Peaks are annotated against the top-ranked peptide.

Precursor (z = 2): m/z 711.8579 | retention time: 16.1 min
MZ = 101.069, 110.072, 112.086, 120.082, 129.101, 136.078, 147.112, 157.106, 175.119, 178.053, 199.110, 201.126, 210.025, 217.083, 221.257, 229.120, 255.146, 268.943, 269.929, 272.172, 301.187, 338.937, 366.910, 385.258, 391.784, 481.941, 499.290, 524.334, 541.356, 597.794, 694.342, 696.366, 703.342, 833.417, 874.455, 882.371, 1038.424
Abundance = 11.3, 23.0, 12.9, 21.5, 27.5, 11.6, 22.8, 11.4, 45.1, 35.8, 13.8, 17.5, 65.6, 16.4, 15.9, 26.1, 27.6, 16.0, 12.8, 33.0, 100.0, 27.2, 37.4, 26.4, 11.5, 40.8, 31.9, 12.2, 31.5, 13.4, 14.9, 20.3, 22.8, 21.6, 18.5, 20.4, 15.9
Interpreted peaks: [(101.069, "immonium Q"), (110.072, "immonium H"), (112.086, "immonium R-NH3"), (175.119, "y1"), (201.126, "a2"), (229.120, "b2"), (255.146, "y2-NH3"), (272.172, "y2"), (385.258, "y3"), (524.334, "y4-NH3"), (541.356, "y4"), (597.794, "y10++"), (696.366, "y6-NH3"), (703.342, "parent-NH3++"), (882.371, "b8")]
Match: VESEQHGDRLPR
Probability correct: 0.90
Mods: none | Molecular formula: C58H95N21O21 | Theoretical neutral mass: 1421.7011 Da | Error: +0.1 ppm | Matched intensity: 37% | Cleavages seen: 5 of 11 | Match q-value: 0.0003 | Protein: DnaJ heat shock protein family (Hsp40) member C13 (Dnajc13, D4AFX7) | Order not fixed by the main ion series: V1-E2, S3-D8

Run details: The sample derives from Mus musculus. Proteins were digested with trypsin. The mass spectrometer used for acquisition was Q Exactive HF.